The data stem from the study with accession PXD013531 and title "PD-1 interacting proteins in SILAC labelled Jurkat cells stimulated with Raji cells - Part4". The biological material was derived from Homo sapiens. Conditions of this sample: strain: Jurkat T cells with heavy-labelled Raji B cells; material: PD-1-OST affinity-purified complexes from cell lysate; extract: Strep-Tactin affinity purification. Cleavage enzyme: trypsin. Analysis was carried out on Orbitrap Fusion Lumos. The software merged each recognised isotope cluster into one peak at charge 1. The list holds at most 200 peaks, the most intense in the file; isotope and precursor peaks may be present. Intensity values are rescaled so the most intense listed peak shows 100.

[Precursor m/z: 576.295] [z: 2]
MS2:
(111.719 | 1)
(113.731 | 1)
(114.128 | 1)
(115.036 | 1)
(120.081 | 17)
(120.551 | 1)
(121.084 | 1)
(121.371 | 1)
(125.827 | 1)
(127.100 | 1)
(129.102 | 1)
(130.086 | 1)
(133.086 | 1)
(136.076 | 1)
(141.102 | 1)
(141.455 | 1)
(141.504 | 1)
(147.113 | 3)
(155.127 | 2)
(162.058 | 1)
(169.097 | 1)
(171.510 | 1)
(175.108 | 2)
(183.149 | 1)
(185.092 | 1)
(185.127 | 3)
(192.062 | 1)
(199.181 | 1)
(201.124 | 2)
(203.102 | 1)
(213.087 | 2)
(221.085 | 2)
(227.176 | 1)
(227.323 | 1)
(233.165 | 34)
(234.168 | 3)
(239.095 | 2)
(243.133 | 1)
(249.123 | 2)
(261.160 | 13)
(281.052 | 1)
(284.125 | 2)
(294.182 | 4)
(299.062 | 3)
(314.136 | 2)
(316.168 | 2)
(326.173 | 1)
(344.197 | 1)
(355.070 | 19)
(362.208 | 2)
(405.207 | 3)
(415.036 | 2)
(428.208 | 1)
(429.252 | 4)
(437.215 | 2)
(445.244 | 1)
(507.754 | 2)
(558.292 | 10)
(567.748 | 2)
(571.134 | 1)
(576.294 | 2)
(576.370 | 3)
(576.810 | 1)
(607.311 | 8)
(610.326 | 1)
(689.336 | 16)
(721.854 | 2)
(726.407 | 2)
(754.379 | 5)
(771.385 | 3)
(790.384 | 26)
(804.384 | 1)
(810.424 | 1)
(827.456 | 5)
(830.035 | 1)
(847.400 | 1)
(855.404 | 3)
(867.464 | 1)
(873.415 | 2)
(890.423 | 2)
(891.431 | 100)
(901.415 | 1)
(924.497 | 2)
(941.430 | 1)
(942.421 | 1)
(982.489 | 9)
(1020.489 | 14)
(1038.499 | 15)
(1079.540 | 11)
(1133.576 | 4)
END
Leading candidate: LFTTMELMR[Label:13C(6)15N(4)]
Conf.: very high
Could also be: none found
Elemental formula: C44[13C]6H84N8[15N]4O14S2
Calculated monoisotopic mass: 1150.5754 Da
Backbone bonds with an ion: 8 of 8
Source protein: 26S proteasome non-ATPase regulatory subunit 12 (PSMD12, O00232)
Protein positions: 308-316
Species: Homo sapiens
Measured neutral mass: 1150.575 Da
Order not shown by the fragments: none
Peak identities: 891.431 y7, 233.165 a2, 790.384 y6, 120.081 imm F, 689.336 y5, 1038.499 y8, 1020.489 y8-H2O, 261.160 b2, 558.292 y4, 429.252 y3, 185.127 y1, 234.168 a2 M+1, 437.215 y7-H2O++, 362.208 b3, 316.168 y2, 576.294 precursor++, 249.123 internal-FT, 873.415 y7-H2O, 175.108 internal-TT-CO, 344.197 b3-H2O, 185.092 internal-TT-H2O, 121.084 imm F M+1, 445.244 b4-H2O, 203.102 internal-TT, 243.133 internal-EL